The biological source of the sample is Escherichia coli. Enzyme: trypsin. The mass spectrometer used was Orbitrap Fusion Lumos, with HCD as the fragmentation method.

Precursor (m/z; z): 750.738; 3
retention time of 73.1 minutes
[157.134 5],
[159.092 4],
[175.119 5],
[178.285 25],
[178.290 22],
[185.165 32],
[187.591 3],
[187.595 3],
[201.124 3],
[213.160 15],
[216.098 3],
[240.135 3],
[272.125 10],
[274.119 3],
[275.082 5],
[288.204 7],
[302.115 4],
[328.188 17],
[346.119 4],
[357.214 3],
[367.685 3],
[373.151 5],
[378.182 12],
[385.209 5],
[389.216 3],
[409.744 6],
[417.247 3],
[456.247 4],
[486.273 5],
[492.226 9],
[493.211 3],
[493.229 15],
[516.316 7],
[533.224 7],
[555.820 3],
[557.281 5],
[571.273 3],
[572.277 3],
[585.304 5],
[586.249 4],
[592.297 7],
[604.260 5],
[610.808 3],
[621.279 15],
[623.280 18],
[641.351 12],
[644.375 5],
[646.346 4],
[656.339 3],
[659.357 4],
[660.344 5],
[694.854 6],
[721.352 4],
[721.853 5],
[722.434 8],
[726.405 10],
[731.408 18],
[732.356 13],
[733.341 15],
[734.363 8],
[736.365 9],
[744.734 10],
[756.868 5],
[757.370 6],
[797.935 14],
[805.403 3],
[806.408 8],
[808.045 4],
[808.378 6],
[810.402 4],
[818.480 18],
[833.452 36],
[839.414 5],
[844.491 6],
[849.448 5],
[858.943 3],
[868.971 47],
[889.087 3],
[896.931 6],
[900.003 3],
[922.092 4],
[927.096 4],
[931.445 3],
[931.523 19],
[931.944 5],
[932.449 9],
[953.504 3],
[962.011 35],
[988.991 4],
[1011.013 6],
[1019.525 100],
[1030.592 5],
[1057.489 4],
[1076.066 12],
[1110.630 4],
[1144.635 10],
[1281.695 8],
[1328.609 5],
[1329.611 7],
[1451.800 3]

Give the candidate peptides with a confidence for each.
VLDWAAE(me)GLHNVSISQVELR
ID confidence: good

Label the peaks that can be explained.
imm. W = 159.09; y1 = 175.12; a2 = 185.17; internal SI = 201.12; b2 = 213.16; internal SQ = 216.10; internal AE(me)G = 272.13; internal DW-CO = 274.12; y2 = 288.20; internal DW = 302.12; b3 = 328.19; internal DWA = 373.15; internal AE(me)GL = 385.21; y3 = 417.25; y4 = 516.32; b5 = 585.30; b11^2 = 610.81; y11^2 = 641.35; y5 = 644.38; b6 = 656.34; b12^2 = 660.34; b13-H2O^2 = 694.85; y13^2 = 726.41; y6 = 731.41; parent-H2O^3 = 744.73; y14^2 = 797.94; y15^2 = 833.45; y7 = 844.49; b16-H2O^2 = 858.94; y16^2 = 868.97; y8 = 931.52; y17-NH3^2 = 953.50; y17^2 = 962.01; y18-NH3^2 = 1011.01; y18^2 = 1019.53; y9 = 1030.59; y19^2 = 1076.07; y10 = 1144.64; y11 = 1281.70; y13 = 1451.80

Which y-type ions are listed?
y1, y2, y3, y4, y5, y6, y7, y8, y9, y10, y11, y13, y14, y15, y16, y17, y18 and y19.

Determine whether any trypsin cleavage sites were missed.
There are none.